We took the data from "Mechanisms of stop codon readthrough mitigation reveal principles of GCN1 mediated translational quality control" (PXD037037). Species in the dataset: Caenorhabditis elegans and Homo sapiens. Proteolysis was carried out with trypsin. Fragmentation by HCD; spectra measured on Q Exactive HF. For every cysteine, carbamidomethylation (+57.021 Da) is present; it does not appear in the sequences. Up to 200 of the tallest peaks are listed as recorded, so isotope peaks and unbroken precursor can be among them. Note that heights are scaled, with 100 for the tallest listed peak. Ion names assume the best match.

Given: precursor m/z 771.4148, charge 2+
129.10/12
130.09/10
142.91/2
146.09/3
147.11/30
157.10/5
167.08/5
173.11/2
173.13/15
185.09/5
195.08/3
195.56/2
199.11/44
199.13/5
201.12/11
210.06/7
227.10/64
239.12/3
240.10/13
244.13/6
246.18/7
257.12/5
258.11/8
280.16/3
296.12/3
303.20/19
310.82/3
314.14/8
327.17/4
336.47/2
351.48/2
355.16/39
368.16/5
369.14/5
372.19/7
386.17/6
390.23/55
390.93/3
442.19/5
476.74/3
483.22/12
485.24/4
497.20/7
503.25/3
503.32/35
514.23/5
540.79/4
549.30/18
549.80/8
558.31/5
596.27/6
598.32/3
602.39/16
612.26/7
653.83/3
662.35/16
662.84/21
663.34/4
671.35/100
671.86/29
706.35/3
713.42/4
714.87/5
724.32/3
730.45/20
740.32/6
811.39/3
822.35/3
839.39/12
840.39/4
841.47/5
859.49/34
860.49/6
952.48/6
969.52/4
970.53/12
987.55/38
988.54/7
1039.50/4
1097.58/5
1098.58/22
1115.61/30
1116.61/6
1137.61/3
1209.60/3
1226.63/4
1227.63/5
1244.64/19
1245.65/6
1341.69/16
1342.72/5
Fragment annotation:
- 147.11: y1
- 246.18: y2
- 303.20: y3
- 390.23: y4
- 503.32: y5
- 602.39: y6
- 730.45: y7
- 859.49: y8
- 987.55: y9
- 1115.61: y10
- 558.31: y10 2+
- 1244.64: y11
- 1341.69: y12
- 671.35: y12 2+
- 714.87: y13 2+
- 201.12: b2
- 1039.50: b9
- 129.10: y1-H2O
- 130.09: y1-NH3
- 713.42: y7-NH3
- 841.47: y8-H2O
- 970.53: y9-NH3
- 1097.58: y10-H2O
- 1098.58: y10-NH3
- 549.30: y10-H2O 2+
- 1226.63: y11-H2O
- 1227.63: y11-NH3
- 662.35: y12-H2O 2+
- 662.84: y12-NH3 2+
- 706.35: y13-NH3 2+
- 280.16: b3-H2O
- 173.13: a2
- 157.10: int(GV)
- 167.08: int(SP-H2O)
- 185.09: int(SP)
- 199.11: int(PE-CO)
- 227.10: int(PE)
- 240.10: int(EQ-H2O)
- 244.13: int(SGV)
- 257.12: int(QQ)
- 258.11: int(EQ)
- 296.12: int(SPE-H2O)
- 314.14: int(SPE)
- 355.16: int(PEQ)
- 368.16: int(EQQ-H2O)
- 386.17: int(EQQ)
- 483.22: int(PEQQ)
- 485.24: int(QEQV)
- 514.23: int(QQEQ)
- 612.26: int(PEQQE)
- 740.32: int(PEQQEQ)
- 549.80: y10-H2O 2+ isotope
- 663.34: y12-NH3 2+ isotope
- 671.86: y12 2+ isotope
- 860.49: y8 isotope
- 988.54: y9 isotope
- 1116.61: y10 isotope
- 1245.65: y11 isotope
Top hit: LSPEQQEQVISGVK, 99%
Mods: none | Monoisotopic mass: 1540.8097 Da | Cleavages seen: 13 of 13 | Precursor neutral mass: 1540.815 Da | Order not shown by the fragments: none